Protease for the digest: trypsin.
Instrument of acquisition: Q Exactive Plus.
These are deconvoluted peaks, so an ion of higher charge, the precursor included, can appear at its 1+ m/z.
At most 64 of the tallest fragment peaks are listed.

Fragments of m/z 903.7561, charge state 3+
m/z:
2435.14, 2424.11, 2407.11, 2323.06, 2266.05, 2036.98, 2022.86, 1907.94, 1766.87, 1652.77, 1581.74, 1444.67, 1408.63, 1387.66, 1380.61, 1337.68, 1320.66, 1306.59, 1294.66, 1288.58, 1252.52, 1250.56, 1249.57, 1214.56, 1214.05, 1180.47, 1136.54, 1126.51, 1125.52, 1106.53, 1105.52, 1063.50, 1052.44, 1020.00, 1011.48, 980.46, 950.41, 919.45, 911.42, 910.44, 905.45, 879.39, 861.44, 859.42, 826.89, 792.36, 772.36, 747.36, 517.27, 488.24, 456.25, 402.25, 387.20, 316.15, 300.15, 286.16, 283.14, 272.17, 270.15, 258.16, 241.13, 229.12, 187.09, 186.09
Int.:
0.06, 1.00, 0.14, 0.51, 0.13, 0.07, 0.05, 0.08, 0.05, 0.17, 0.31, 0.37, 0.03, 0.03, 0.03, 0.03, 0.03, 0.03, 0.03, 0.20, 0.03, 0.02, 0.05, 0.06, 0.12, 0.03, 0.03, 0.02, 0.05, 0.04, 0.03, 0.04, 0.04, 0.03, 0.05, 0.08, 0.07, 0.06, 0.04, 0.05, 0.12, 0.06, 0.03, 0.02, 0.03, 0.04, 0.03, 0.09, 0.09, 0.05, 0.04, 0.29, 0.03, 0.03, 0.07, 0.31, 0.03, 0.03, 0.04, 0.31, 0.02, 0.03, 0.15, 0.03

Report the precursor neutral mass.
2708.246 Da, obtained as 3 × (m/z − 1.00728).

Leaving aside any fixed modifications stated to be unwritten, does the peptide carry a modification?
No modifications to list.

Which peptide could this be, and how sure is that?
{"VWTGGGDEAALAHGVYNTYTEDNLR": "99%"}

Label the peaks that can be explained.
a2 at 258.16; b2 at 286.16; b3 at 387.20; y3 at 402.25; y4 at 517.27; y6 at 747.36; y14²⁺ at 826.89; y8 at 1011.48; y9 at 1125.52; y10 at 1288.58; y11 at 1387.66; y12 at 1444.67; y13 at 1581.74; y14 at 1652.77; y17 at 1907.94; y18 at 2036.98; y21 at 2266.05; y22 at 2323.06; y23-NH3 at 2407.11; y23 at 2424.11

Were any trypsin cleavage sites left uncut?
Missed cleavages: none.

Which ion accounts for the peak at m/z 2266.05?
Ion y21 is the peak at m/z 2266.05: the last 21 residues (GGDEAALAHGVYNTYTEDNLR), charge 1+.